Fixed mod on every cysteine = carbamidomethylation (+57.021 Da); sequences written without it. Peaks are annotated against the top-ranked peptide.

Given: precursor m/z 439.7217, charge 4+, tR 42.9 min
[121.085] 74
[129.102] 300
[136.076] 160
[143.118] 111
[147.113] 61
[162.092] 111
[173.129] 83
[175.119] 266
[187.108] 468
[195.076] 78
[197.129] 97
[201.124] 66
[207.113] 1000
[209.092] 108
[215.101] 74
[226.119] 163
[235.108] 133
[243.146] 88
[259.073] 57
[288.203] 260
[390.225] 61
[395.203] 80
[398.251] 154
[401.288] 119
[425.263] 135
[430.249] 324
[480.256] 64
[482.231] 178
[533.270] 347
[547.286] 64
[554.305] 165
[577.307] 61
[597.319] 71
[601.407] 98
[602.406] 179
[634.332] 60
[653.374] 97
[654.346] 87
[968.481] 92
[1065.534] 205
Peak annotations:
207.113	a2
187.108	int. DV-CO
533.270	y9 2+
175.119	y1
288.203	y2
1065.534	y9
554.305	y4
425.263	y3
235.108	b2
653.374	y5
968.481	y8
243.146	int. NK
654.346	y11 2+
215.101	int. DV
597.319	y10 2+
Candidate: SFDVNKPGEEVEHLR
Estimated confidence: confident
Modifications: none | Formula: C76H118N22O26 | Theoretical neutral mass: 1754.8588 Da | Cleavages seen: 10 of 14 | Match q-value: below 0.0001 | Protein: protein-synthesizing GTPase (EIF2S3, D8LMY1) | Location: 237-251 | Measured neutral mass: 1754.858 Da

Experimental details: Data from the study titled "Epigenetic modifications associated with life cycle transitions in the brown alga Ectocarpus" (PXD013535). The material is from Ectocarpus siliculosus. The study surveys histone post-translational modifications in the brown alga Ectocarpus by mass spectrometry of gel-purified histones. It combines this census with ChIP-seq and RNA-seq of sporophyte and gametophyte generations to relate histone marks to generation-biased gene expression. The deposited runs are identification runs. Recorded for this sample: strain: Ec32; material: histones from isolated nuclei; extract: acid-extracted histones, SDS-PAGE gel band, protease digest. The digestion used trypsin. MS instrument: Q Exactive HF-X | fragmentation: HCD.